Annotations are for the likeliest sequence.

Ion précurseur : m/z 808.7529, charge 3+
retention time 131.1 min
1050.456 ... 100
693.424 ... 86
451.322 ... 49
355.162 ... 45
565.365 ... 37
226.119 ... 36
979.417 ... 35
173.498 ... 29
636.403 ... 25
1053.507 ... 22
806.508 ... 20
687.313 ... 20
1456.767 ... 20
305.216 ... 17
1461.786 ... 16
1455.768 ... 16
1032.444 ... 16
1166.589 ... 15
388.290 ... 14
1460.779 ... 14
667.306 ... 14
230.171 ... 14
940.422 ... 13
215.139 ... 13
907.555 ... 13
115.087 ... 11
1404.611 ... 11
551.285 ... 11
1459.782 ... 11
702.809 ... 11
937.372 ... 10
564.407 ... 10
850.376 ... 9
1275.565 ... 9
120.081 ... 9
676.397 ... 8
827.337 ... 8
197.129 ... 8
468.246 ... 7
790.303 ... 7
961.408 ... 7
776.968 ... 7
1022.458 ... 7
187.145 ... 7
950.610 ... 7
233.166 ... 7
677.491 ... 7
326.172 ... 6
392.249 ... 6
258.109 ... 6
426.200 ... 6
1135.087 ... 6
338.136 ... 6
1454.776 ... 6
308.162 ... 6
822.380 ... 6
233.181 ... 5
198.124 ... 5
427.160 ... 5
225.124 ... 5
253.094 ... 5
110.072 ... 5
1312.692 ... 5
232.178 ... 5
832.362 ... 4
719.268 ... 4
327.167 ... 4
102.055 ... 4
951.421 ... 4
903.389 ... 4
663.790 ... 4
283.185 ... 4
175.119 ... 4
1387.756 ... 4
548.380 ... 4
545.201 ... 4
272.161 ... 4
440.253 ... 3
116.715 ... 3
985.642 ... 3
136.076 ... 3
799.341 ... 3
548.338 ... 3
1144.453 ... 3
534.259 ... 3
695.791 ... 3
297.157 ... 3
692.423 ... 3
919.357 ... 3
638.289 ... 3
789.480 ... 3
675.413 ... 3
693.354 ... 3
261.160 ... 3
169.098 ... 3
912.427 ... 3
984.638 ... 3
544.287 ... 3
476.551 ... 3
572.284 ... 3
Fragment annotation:
102.055,imm E
110.072,imm H
120.081,imm F
136.076,imm Y
169.098,internal AP
187.145,internal IT-28
197.129,internal IT-18
198.124,internal PQ-28
215.139,internal IT
226.119,internal PQ
233.166,a2
253.094,internal HD
258.109,internal QE
261.160,b2
272.161,internal TLG
283.185,y2(2+)
297.157,internal APQ
305.216,intact tag
355.162,internal PQE
426.200,internal EAPQ
427.160,internal SSHD
451.322,y1
468.246,internal PQEI
544.287,a5
545.201,internal HDYE
548.338,y2-17
565.365,y2
572.284,b5
636.403,y3
638.289,b11(2+)
675.413,y4-18
676.397,y4-17
687.313,b6
693.424,y4
702.809,b12(2+)
789.480,y5-17
806.508,y5
822.380,a7
832.362,b7-18
850.376,b7
907.555,y6
951.421,a8
961.408,b8-18
979.417,b8
1022.458,a9
1032.444,b9-18
1050.456,b9
1275.565,b11
1404.611,b12
Peptide candidates:
1. LFSSHDYEAPQEITLGANK(tmtpro) [99%]
Modifications: a TMTpro tag on K19 | Theoretical neutral mass: 2423.2293 Da | Matched intensity: 64% | Bonds covered: 14 of 18 | Measured neutral mass: 2423.237 Da

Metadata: Organism of origin: Mus musculus. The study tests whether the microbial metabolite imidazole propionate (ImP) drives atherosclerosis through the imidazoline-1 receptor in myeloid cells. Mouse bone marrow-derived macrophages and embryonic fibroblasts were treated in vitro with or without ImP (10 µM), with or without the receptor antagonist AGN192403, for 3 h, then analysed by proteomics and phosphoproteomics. Proteins were subjected to digestion with trypsin. The mass spectrometer used was Orbitrap Fusion, with HCD as the fragmentation method.